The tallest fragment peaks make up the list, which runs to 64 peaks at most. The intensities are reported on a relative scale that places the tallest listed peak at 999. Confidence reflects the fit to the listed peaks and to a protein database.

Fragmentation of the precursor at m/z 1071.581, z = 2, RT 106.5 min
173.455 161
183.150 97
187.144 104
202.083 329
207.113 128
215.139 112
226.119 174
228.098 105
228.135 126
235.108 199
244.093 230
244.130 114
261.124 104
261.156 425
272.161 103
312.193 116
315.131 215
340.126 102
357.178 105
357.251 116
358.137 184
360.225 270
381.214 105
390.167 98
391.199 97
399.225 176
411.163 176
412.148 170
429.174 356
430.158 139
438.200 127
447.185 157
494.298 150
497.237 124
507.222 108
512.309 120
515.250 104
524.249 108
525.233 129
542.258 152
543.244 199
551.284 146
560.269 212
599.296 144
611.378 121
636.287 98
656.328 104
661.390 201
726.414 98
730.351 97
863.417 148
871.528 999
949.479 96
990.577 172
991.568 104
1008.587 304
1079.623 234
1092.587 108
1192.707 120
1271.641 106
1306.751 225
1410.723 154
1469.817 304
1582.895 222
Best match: NSSSALLYNLAHPITSIVNK
Certainty: near certain
Modified residues: none
Elemental formula: C95H156N26O30
Source protein: ABC transporter, substrate-binding protein, family 5 (HMPREF0397_0075, D5RA40)
Species: Fusobacterium nucleatum
Precursor neutral mass: 2141.147 Da
Order taken from the database: N1-S2, S3-A5, P13-I14, T15-I17, N19-K20
Fragment assignments:
mz,ion
261.156,y2
360.225,y3
661.390,y6
871.528,y8
1008.587,y9
1079.623,y10
1192.707,y11
1306.751,y12
1469.817,y13
1582.895,y14
202.083,b2
447.185,b5
560.269,b6
1271.641,b12
244.130,y2-NH3
990.577,y9-H2O
991.568,y9-NH3
358.137,b4-H2O
429.174,b5-H2O
430.158,b5-NH3
542.258,b6-H2O
543.244,b6-NH3
656.328,b7-NH3
187.144,int(IT-CO)
215.139,int(IT)
228.135,int(NL)
272.161,int(SAL)
312.193,int(PIT)
391.199,int(LYN)
399.225,int(PITS)
512.309,int(PITSI)
611.378,int(PITSIV)

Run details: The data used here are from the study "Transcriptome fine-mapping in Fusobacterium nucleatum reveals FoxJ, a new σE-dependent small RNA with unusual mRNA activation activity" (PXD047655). organism=Fusobacterium nucleatum subsp. nucleatum ATCC 23726. Sample conditions: strain: ATCC 23726; material: cells; genome: NZ_CP028109.1. Protease used: trypsin. Run on Orbitrap Fusion, fragmented with HCD.